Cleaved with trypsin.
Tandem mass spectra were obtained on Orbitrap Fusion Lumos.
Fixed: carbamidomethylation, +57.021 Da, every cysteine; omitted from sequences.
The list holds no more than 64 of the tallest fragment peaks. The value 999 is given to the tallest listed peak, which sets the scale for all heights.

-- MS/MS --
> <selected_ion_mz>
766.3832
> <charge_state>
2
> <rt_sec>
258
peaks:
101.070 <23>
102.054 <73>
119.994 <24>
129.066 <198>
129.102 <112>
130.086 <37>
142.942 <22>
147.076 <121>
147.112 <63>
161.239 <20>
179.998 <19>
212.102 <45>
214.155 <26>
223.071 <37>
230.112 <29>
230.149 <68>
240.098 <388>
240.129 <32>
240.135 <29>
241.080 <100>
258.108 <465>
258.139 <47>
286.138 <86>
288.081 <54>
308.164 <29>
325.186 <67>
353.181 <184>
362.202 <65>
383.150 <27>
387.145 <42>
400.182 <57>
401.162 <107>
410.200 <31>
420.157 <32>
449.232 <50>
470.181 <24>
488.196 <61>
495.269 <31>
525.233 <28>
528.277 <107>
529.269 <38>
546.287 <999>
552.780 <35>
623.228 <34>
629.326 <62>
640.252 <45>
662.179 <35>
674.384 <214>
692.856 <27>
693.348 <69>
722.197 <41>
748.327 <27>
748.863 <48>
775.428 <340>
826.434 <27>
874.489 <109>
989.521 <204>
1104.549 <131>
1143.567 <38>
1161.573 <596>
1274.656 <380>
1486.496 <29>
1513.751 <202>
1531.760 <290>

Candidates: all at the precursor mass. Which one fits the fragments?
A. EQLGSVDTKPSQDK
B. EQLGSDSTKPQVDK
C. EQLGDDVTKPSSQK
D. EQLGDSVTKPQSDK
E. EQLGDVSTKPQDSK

EQLGDDVTKPSSQK, choice C. Ion matches (b and y): 7 for A, 6 for B, 14 for C, 9 for D and 9 for E.

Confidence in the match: near certain, 99%
Annotated peaks: 101.070 [Q immonium], 102.054 [a1], 129.102 [y1-18], 130.086 [y1-17], 147.112 [y1], 230.112 [a2], 230.149 [internal TK], 240.098 [b2-18], 241.080 [b2-17], 258.108 [b2], 286.138 [internal LGD], 288.081 [internal GDD], 353.181 [b3-18], 362.202 [y3], 400.182 [internal PSSQ], 401.162 [internal LGDD], 410.200 [b4-18], 449.232 [y4], 495.269 [y9(2+)], 525.233 [b5-18], 528.277 [y5-18], 546.287 [y5], 552.780 [y10(2+)], 640.252 [b6-18], 674.384 [y6], 692.856 [y13-18(2+)], 693.348 [y13-17(2+)], 775.428 [y7], 874.489 [y8], 989.521 [y9], 1104.549 [y10], 1143.567 [y11-18], 1161.573 [y11], 1274.656 [y12], 1531.760 [precursor]